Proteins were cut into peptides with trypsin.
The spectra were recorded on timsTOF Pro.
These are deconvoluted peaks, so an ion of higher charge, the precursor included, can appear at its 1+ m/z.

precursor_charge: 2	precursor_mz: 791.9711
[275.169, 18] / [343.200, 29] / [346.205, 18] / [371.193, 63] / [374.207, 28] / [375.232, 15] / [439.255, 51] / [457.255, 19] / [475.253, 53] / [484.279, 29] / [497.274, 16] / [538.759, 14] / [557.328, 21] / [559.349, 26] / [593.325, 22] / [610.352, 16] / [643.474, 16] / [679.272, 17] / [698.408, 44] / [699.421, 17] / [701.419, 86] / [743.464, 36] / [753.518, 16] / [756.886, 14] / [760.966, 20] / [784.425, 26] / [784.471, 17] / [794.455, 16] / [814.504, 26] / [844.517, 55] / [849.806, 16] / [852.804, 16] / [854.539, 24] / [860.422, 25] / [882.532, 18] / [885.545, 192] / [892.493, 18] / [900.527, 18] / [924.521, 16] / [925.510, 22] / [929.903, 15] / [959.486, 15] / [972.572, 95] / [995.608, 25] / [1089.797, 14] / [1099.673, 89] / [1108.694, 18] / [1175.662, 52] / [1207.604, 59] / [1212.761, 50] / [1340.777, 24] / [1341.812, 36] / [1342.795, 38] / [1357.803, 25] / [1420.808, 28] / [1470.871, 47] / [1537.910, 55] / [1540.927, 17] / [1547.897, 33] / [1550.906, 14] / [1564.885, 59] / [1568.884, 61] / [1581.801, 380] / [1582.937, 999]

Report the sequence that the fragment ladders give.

Neutral mass 1581.928 Da (precursor m/z 791.9711, 2+).

In the y series, reading runs from the C-terminus and begins at water plus a proton (19.018):
y2 275.169: +256.151 = a mass that would fit K + Q
y3 346.205: +71.036 = A
y4 475.253: +129.048 = E
y6 701.419: +226.166 = possibly L/I + L/I
y7 814.504: +113.085 = L/I
y8 885.545: +71.041 = A
y ion 1099.673: +214.128 = a mass that would fit L/I + T
y ion 1212.761: +113.088 = L/I
y ion 1341.812: +129.051 = E
MH+ minus the last y ion: 241.12 = a mass that would fit L/I + Q

b ladder, read from the N-terminal end, beginning with a proton (1.007):
b ion 371.193: +370.186 = a gap, not read here
b ion 484.279: +113.086 = L/I
b ion 698.408: +214.129 = a mass that would fit L/I + T
b ion 882.532: +184.124 = a mass that would fit A + L/I
b ion 995.608: +113.076 = L/I
b ion 1108.694: +113.086 = L/I

Together the steps give [241.12 Da]EL[214.129 Da]ALLLEA[256.151 Da], with each open stretch written as its mass. Mass does not tell L from I, so L stands for either.

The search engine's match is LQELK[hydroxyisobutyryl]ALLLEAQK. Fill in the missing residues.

Gap 241.12 -> LQ (241.143)
Gap 214.129 -> K[hydroxyisobutyryl] (214.132)
Gap 256.151 -> QK (256.154)
The peptide's calculated mass is 1581.934 Da.

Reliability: probable
What each peak is:
275.17	y2
343.20	a3
346.21	y3
371.19	b3
475.25	y4
484.28	b4
698.41	b5
701.42	y6
814.50	y7
854.54	a7
882.53	b7
885.55	y8
995.61	b8
1099.67	y9
1108.69	b9
1212.76	y10
1341.81	y11
1582.94	precursor